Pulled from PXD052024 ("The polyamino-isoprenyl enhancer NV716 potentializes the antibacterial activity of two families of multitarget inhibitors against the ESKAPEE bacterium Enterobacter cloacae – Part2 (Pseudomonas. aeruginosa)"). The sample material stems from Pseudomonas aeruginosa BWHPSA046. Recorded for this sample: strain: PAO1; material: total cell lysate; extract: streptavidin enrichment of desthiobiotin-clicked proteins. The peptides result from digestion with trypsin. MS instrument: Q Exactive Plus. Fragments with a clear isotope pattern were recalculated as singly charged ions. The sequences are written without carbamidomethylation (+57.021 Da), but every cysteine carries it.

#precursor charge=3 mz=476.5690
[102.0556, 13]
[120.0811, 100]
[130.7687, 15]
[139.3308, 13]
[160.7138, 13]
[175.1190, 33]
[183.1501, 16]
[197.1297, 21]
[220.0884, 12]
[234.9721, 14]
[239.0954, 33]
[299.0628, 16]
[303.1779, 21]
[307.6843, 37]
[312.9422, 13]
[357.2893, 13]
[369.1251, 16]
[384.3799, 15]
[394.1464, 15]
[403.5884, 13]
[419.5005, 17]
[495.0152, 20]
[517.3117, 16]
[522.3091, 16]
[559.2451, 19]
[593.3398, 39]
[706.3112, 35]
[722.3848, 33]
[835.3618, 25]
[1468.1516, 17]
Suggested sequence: ERGESFEAFSLR
Chance of being right: 90%
Alternative assignments: -
Modified residues: none
Calculated monoisotopic mass: 1426.6841 Da
Explained intensity: 46%
Bond coverage: 5 of 11
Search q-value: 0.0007
What each peak is:
immonium F: 120.0811
y5: 593.3398
b6: 706.3112
y1: 175.1190
y6: 722.3848
b7: 835.3618
b5: 559.2451
y4: 522.3091
a1: 102.0556